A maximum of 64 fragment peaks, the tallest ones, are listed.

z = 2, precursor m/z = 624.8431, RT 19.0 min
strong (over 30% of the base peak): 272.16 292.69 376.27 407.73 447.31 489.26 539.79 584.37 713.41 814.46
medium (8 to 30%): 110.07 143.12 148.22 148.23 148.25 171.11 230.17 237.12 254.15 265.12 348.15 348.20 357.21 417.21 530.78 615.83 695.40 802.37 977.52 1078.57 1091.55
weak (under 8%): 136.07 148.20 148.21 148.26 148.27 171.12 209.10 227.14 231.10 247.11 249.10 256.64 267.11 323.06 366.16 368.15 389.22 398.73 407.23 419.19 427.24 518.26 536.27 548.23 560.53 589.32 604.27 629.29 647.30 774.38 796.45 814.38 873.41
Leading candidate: GTLYTHEAK[TMT6plex]
Match probability: 0.75
Annotated peaks: imm H = 110.07, imm Y = 136.07, cleaved tag = 230.17, YT-CO internal = 237.12, YT-H2O internal = 247.11, HE-H2O internal = 249.10, b3-H2O = 254.15, YT internal = 265.12, HE internal = 267.11, b3 = 272.16, y4-H2O²⁺ = 348.20, y4²⁺ = 357.21, THE internal = 368.15, y1 = 376.27, y5-H2O²⁺ = 398.73, y5²⁺ = 407.73, b4-H2O = 417.21, y2 = 447.31, y6²⁺ = 489.26, b5-H2O = 518.26, b5 = 536.27, precursor-H2O²⁺ = 615.83, y4-H2O = 695.40, y4 = 713.41, a7 = 774.38, y5-H2O = 796.45, b7 = 802.37, y5 = 814.46, b8 = 873.41, y6 = 977.52

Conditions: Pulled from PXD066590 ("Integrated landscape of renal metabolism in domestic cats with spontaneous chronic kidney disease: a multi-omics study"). organism=Felis catus. The sample: material: kidney cortex. The digesting enzyme was trypsin. Measured on Orbitrap Fusion Lumos.